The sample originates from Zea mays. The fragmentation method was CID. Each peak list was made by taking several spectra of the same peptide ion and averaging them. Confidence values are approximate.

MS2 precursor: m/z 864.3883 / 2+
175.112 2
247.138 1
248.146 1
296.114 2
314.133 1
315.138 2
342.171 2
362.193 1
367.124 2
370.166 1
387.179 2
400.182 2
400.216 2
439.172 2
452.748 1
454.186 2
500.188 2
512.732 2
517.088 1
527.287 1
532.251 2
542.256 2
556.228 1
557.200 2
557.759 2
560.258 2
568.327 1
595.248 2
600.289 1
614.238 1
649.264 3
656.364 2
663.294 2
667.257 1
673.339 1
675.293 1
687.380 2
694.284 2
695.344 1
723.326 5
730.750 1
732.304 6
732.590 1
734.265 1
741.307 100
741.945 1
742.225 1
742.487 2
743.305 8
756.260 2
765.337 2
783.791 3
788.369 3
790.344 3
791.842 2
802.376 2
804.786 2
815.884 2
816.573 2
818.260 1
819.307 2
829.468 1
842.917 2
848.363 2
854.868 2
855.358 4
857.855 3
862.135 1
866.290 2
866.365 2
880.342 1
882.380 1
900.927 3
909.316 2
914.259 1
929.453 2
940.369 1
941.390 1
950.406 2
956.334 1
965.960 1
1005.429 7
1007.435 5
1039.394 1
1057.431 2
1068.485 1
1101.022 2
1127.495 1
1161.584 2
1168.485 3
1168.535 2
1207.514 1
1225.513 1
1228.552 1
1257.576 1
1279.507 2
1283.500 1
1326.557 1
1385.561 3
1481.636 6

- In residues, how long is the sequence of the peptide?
  15 residues.

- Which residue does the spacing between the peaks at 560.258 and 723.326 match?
  Difference 163.068, in line with tyrosine (Y) (residue mass 163.063).

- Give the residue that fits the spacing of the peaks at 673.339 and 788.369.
  A residue mass of 115.027, that of aspartate (D), matches the observed gap of 115.030.

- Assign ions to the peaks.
  175.112 is y1, 247.138 is b2, 296.114 is int. PSE-H2O, 314.133 is int. PSE, 400.182 is int. EQAA, 542.256 is b5-H2O, 560.258 is b5, 649.264 is y11++, 673.339 is y6, 723.326 is b6, 732.304 is y13-H2O++, 741.307 is y13++, 788.369 is y7, 855.358 is precursor-H2O++, 940.369 is b8, 1005.429 is y9, 1168.485 is y10, 1279.507 is y11-H2O, 1283.500 is b11, 1481.636 is y13

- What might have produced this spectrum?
  #1 FVPSEYGC[Carbamidomethyl]DVEQAAR [0.99]

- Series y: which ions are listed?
  y1, y6, y7, y9, y10, y11 and y13.